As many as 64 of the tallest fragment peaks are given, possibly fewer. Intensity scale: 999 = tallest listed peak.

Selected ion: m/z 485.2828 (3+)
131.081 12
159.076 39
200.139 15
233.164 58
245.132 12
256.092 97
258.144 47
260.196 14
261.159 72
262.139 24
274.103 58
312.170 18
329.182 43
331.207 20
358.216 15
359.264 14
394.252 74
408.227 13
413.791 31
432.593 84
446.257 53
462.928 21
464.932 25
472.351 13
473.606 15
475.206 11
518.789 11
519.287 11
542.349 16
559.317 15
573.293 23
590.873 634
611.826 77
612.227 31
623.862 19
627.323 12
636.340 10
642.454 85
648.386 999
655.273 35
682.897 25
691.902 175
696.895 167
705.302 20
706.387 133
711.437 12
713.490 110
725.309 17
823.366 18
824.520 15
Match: ASDPAVVAVLDKLR
Certainty: good
Competing matches: none found
Chemical formula: C64H112N18O20
Error: -2.4 ppm
Backbone bonds with an ion: 4 of 13
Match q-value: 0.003
Measured neutral mass: 1452.827 Da
Residues whose order the peaks leave open: A5-R14
Interpreted peaks:
| m/z | ion |
|---|---|
| 131.081 | a2 |
| 159.076 | b2 |
| 200.139 | y3-NH3^2 |
| 256.092 | b3-H2O |
| 274.103 | b3 |
| 394.252 | y11^3 |
| 432.593 | y12^3 |
| 542.349 | y10^2 |
| 590.873 | y11^2 |
| 648.386 | y12^2 |
| 682.897 | y13-H2O^2 |
| 691.902 | y13^2 |

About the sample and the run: Enzymatic digestion was performed using trypsin. The measurements used LTQ Orbitrap Velos as the mass spectrometer and CID for fragmentation.